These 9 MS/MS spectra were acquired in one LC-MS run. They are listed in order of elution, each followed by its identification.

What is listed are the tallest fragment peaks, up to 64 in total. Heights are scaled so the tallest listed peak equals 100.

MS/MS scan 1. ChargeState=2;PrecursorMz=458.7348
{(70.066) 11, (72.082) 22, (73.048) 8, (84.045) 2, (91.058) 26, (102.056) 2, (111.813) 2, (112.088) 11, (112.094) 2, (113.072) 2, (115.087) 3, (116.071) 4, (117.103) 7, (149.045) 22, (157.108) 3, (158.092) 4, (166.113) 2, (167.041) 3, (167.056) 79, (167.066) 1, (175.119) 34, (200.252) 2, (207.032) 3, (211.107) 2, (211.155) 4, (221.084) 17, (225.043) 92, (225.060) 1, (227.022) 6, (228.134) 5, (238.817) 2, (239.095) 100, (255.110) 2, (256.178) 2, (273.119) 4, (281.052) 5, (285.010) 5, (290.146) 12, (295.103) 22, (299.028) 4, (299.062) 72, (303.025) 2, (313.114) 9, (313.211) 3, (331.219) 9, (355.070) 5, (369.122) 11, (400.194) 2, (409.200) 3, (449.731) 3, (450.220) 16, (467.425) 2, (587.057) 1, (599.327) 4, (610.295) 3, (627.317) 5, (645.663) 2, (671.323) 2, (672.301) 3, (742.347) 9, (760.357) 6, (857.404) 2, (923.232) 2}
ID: RVQNEDR
Estimated probability: 0.85
Calculated monoisotopic mass: 915.4522 Da
Bond coverage: 4 of 6
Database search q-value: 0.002
Precursor neutral mass: 915.455 Da
Ions assigned: 72.082 = Imm-V, 84.045 = Imm-E-18, 102.056 = Imm-E, 112.088 = Imm-R-17, 157.108 = y1-18, 158.092 = y1-17, 175.119 = y1, 256.178 = b2, 273.119 = y2-17, 290.146 = y2, 449.731 = precursor-18^2+, 450.220 = precursor-17^2+, 599.327 = a5, 610.295 = b5-17, 627.317 = b5, 742.347 = b6, 760.357 = y6

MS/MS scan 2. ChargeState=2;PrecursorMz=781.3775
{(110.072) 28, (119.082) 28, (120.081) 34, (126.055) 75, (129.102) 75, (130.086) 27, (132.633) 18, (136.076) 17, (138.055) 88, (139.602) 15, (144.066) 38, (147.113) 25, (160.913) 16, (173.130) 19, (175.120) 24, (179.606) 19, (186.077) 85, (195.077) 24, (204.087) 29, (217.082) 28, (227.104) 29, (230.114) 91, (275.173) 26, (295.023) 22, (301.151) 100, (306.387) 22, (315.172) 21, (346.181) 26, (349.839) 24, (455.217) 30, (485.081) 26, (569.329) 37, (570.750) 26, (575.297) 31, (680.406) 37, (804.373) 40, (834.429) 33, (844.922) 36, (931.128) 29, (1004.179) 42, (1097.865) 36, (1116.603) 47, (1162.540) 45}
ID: TQAVQMVNDYHAGK
Estimated probability: 0.99
Calculated monoisotopic mass: 1560.7355 Da
Bond coverage: 7 of 13
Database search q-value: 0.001
Precursor neutral mass: 1560.740 Da
Ions assigned: 110.072 = Imm-H, 129.102 = y1-18, 130.086 = y1-17, 136.076 = Imm-Y, 147.113 = y1, 230.114 = b2, 275.173 = y3, 301.151 = b3, 575.297 = y5, 804.373 = y7, 1162.540 = y10

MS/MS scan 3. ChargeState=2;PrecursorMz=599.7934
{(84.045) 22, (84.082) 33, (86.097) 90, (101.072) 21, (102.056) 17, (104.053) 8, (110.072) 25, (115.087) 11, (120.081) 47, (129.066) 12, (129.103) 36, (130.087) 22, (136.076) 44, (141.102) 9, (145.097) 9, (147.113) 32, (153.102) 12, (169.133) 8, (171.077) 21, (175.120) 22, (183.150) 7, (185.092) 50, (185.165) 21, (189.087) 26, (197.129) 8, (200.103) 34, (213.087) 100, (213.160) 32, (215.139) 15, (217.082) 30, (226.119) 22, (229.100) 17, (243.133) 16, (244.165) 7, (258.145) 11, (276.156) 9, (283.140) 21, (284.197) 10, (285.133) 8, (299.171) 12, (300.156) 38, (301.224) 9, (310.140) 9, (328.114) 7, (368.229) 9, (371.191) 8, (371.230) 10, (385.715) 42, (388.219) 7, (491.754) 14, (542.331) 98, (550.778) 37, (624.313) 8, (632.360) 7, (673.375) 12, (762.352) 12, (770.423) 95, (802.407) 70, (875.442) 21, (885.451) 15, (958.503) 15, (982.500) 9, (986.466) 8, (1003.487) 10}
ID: TDPDPMPANIK
Estimated probability: 0.99
Calculated monoisotopic mass: 1197.5700 Da
Bond coverage: 6 of 10
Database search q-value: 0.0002
Precursor neutral mass: 1197.572 Da
Ions assigned: 84.082 = Imm-K-17, 86.097 = Imm-L/I, 104.053 = Imm-M, 129.103 = y1-18, 130.087 = y1-17, 147.113 = y1, 189.087 = a2, 217.082 = b2, 283.140 = PAN internal, 299.171 = ANI internal, 310.140 = PDP internal, 328.114 = DPD internal, 385.715 = y7^2+, 491.754 = y9^2+, 542.331 = y5, 624.313 = PMPANI internal, 673.375 = y6, 770.423 = y7, 885.451 = y8, 982.500 = y9

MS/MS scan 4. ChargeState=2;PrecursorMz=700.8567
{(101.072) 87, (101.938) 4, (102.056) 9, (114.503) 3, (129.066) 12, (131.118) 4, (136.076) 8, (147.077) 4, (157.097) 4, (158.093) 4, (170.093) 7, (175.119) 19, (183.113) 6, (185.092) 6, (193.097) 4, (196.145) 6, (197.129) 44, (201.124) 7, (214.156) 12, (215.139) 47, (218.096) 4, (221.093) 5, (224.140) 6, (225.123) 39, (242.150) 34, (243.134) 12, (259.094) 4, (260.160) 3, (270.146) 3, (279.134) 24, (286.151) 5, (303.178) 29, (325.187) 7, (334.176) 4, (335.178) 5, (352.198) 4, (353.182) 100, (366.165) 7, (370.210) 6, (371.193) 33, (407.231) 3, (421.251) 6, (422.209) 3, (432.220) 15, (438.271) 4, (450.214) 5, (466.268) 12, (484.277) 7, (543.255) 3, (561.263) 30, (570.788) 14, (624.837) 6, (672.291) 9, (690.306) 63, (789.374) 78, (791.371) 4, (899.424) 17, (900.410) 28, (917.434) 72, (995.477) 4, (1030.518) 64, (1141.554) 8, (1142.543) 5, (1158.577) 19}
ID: ELQLQVEEEQR
Estimated probability: 0.99
Calculated monoisotopic mass: 1399.6943 Da
Bond coverage: 9 of 10
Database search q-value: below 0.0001
Precursor neutral mass: 1399.699 Da
Ions assigned: 101.072 = Imm-Q, 102.056 = a1, 158.093 = y1-17, 175.119 = y1, 214.156 = LQ-28 internal, 215.139 = a2, 225.123 = b2-18, 242.150 = LQ internal, 243.134 = b2, 259.094 = EE internal, 286.151 = y2-17, 303.178 = y2, 353.182 = b3-18, 370.210 = QLQ internal, 371.193 = b3, 432.220 = y3, 450.214 = y7-18^2+, 466.268 = b4-18, 484.277 = b4, 543.255 = y4-18, 561.263 = y4, 570.788 = y9-18^2+, 672.291 = y5-18, 690.306 = y5, 789.374 = y6, 899.424 = y7-18, 900.410 = y7-17, 917.434 = y7, 1030.518 = y8, 1141.554 = y9-17, 1158.577 = y9

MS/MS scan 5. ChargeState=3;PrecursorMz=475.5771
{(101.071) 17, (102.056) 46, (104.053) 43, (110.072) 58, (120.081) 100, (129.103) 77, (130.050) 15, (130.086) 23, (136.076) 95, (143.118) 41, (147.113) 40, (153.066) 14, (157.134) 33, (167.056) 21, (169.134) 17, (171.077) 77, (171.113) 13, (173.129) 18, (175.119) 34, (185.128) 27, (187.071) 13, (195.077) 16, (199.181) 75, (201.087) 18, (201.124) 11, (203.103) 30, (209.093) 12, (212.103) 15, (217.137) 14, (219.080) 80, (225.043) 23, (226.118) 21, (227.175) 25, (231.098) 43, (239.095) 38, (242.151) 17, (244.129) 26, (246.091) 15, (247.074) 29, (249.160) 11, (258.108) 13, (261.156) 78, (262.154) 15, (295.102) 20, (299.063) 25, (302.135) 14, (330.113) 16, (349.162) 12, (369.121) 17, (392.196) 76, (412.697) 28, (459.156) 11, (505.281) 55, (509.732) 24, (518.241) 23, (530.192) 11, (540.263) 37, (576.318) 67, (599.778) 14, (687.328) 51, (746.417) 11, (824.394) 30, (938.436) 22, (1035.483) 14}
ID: LLYPNHFFMSR
Estimated probability: 0.99
Calculated monoisotopic mass: 1423.7071 Da
Bond coverage: 8 of 10
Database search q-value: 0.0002
Precursor neutral mass: 1423.709 Da
Ions assigned: 104.053 = Imm-M, 110.072 = Imm-H, 120.081 = Imm-F, 136.076 = Imm-Y, 175.119 = y1, 199.181 = a2, 227.175 = b2, 262.154 = y2, 349.162 = PNH internal, 412.697 = y6^2+, 509.732 = y8-17^2+, 518.241 = y8^2+, 540.263 = y4, 599.778 = y9^2+, 687.328 = y5, 824.394 = y6, 938.436 = y7, 1035.483 = y8

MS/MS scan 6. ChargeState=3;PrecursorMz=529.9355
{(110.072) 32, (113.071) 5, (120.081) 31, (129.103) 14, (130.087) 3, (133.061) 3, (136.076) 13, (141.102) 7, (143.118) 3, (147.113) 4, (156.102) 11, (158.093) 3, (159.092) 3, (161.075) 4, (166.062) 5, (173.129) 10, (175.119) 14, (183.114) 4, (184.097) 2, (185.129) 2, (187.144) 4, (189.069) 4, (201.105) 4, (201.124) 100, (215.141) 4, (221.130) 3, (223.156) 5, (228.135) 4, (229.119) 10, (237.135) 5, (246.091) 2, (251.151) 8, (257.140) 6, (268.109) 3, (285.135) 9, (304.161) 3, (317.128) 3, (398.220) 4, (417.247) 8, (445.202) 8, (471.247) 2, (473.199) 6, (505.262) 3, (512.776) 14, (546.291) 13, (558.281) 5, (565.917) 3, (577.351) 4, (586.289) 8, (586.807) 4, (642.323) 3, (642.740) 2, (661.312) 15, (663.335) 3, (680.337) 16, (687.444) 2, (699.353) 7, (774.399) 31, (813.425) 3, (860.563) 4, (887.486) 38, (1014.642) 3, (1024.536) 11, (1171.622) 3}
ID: DIGMFHLIDEIER
Estimated probability: 0.99
Calculated monoisotopic mass: 1586.7763 Da
Bond coverage: 10 of 12
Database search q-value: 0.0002
Precursor neutral mass: 1586.785 Da
Ions assigned: 110.072 = Imm-H, 120.081 = Imm-F, 158.093 = y1-17, 161.075 = GM-28 internal, 175.119 = y1, 189.069 = GM internal, 201.124 = a2, 223.156 = HL-28 internal, 229.119 = b2, 251.151 = HL internal, 257.140 = FH-28 internal, 285.135 = FH internal, 304.161 = y2, 398.220 = FHL internal, 417.247 = y3, 471.247 = LIDE internal, 473.199 = GMFH internal, 512.776 = y8^2+, 546.291 = y4, 661.312 = y5, 680.337 = y11^2+, 774.399 = y6, 887.486 = y7, 1024.536 = y8, 1171.622 = y9

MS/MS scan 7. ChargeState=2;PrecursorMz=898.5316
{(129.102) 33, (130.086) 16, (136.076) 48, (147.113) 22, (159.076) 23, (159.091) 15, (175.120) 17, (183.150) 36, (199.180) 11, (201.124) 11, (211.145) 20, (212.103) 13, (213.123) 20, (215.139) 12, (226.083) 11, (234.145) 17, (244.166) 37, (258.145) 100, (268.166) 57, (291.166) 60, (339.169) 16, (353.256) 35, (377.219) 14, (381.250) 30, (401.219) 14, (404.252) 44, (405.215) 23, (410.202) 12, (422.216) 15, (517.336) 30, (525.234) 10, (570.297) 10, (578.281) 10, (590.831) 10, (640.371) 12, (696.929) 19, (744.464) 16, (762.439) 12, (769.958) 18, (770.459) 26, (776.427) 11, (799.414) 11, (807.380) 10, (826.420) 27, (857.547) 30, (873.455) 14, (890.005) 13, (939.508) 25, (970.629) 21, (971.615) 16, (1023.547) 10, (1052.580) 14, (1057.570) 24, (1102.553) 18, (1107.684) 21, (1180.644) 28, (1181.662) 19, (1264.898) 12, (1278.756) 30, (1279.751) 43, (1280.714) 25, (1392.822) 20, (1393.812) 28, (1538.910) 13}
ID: SAVFLGNHIIQVLLGSK
Estimated probability: 0.99
Calculated monoisotopic mass: 1795.0356 Da
Bond coverage: 14 of 16
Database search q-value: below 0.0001
Precursor neutral mass: 1795.049 Da
Ions assigned: 129.102 = y1-18, 130.086 = y1-17, 147.113 = y1, 159.076 = b2, 234.145 = y2, 258.145 = b3, 291.166 = y3, 377.219 = a4, 404.252 = y4, 405.215 = b4, 422.216 = LGNH internal, 517.336 = y5, 590.831 = b11^2+, 640.371 = b12^2+, 744.464 = y7, 769.958 = y14^2+, 770.459 = y14^2+ M+1, 826.420 = b8, 857.547 = y8, 890.005 = precursor-17^2+, 939.508 = b9, 970.629 = y9, 1052.580 = b10, 1107.684 = y10, 1180.644 = b11, 1278.756 = y12, 1279.751 = y12 M+1, 1392.822 = b13, 1538.910 = y14

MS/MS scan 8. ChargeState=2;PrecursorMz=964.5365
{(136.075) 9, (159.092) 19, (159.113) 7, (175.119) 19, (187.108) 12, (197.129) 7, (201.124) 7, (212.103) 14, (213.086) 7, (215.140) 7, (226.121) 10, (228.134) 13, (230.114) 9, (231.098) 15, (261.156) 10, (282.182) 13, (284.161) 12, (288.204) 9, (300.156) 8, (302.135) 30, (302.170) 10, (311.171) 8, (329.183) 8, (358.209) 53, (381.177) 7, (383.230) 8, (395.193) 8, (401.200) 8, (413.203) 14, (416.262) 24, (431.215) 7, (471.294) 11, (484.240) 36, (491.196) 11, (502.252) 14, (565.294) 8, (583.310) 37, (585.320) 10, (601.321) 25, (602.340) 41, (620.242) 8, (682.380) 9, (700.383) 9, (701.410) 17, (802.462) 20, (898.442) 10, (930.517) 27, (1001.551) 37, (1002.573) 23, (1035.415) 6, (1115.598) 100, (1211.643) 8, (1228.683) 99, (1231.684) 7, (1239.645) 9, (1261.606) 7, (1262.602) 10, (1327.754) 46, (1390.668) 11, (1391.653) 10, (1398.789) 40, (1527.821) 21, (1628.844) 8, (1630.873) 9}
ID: VSLTEAVINAQTVWGALR
Estimated probability: 0.99
Calculated monoisotopic mass: 1927.0527 Da
Bond coverage: 14 of 17
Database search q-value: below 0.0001
Precursor neutral mass: 1927.058 Da
Ions assigned: 159.092 = Imm-W, 159.113 = a2, 175.119 = y1, 187.108 = b2, 197.129 = LT-18 internal, 201.124 = SL internal, 212.103 = QT-18 internal, 213.086 = TE-18 internal, 215.140 = LT internal, 228.134 = IN internal, 230.114 = QT internal, 231.098 = TE internal, 282.182 = b3-18, 284.161 = SLT-18 internal, 288.204 = y2, 300.156 = EAV internal, 302.135 = TEA internal, 302.170 = SLT internal, 311.171 = QTV-18 internal, 329.183 = QTV internal, 383.230 = b4-18, 416.262 = y4, 431.215 = SLTE internal, 583.310 = b6-18, 585.320 = y5-17, 601.321 = b6, 602.340 = y5, 682.380 = b7-18, 700.383 = b7, 701.410 = y6, 802.462 = y7, 930.517 = y8, 1001.551 = y9, 1115.598 = y10, 1228.683 = y11, 1327.754 = y12, 1398.789 = y13, 1527.821 = y14

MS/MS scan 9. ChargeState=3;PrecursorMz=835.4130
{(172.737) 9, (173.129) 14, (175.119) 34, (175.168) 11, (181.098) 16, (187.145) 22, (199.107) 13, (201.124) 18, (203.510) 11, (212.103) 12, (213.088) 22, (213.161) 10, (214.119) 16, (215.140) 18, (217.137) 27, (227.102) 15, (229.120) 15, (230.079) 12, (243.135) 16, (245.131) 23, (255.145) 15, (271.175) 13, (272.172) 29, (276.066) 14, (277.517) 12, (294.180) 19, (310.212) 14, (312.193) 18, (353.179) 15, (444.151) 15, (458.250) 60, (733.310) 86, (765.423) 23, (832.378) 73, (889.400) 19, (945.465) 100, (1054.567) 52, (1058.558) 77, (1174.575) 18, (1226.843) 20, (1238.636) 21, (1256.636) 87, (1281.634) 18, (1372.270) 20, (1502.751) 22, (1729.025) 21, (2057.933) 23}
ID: IMDC(cam)PASLVFNPTILVC(cam)DWPR
Estimated probability: 0.90
Calculated monoisotopic mass: 2503.2062 Da
Bond coverage: 9 of 20
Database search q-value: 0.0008
Precursor neutral mass: 2503.217 Da
Ions assigned: 173.129 = SL-28 internal, 175.119 = y1, 181.098 = PT-18 internal, 187.145 = TI-28 internal, 199.107 = PT internal, 201.124 = SL internal, 212.103 = NP internal, 213.161 = LV internal, 215.140 = TI internal, 217.137 = a2, 245.131 = b2, 255.145 = y2-17, 272.172 = y2, 276.066 = DC(cam) internal, 294.180 = PTI-18 internal, 312.193 = PTI internal, 458.250 = y3, 733.310 = y5, 832.378 = y6, 945.465 = y7, 1058.558 = y8, 1238.636 = y10-18, 1256.636 = y10

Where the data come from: The peptides come from proteins digested with trypsin. The fragmentation method was HCD.